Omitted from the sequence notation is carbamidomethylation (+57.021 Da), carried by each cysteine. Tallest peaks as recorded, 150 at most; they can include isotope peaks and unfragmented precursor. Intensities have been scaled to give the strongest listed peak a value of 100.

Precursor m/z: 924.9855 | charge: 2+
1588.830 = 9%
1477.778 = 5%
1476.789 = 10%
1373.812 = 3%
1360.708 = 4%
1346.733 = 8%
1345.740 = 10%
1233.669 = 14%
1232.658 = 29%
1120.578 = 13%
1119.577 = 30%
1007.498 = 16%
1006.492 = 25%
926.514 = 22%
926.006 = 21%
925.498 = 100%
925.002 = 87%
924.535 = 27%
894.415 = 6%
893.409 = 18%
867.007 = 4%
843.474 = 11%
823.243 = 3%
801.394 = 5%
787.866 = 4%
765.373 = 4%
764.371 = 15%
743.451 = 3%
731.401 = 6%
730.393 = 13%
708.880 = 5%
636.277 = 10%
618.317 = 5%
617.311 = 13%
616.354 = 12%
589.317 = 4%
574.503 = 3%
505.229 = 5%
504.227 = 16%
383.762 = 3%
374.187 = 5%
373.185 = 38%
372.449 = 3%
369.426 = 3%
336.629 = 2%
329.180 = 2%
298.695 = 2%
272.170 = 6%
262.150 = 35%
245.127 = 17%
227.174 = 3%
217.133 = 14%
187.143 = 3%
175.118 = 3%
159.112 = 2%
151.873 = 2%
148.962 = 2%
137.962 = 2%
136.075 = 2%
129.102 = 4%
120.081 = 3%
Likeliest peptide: PFQMLLLLEKMQDSR
Estimated confidence: high
PTMs: none
Formula: C82H137N21O23S2
Calculated mass: 1847.9638 Da
Error: -4.0 ppm
Explained intensity: 53%
Source protein: Ubl carboxyl-terminal hydrolase 18 (USP18, Q9UMW8)
Organism: Homo sapiens
Observed mass: 1847.956 Da
Order not fixed by the main ion series: P1-F2, M11-D13
Interpreted peaks:
ion	m/z
y1	175.118
y2	262.150
y5	636.277
y6	764.371
y7	893.409
y8	1006.492
y9	1119.577
y10	1232.658
y11	1345.740
y12	1476.789
b2	245.127
b3	373.185
b4	504.227
b5	617.311
b6	730.393
b7	843.474
a2	217.133
a5	589.317
int LL	227.174
Imm-F	120.081
b3 iso1	374.187
b4 iso1	505.229
b5 iso1	618.317
b6 iso1	731.401
y6 iso1	765.373
y7 iso1	894.415
y8 iso1	1007.498
y9 iso1	1120.578
y10 iso1	1233.669
y11 iso1	1346.733

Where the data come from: Sample organism: Homo sapiens. Ions fragmented via HCD.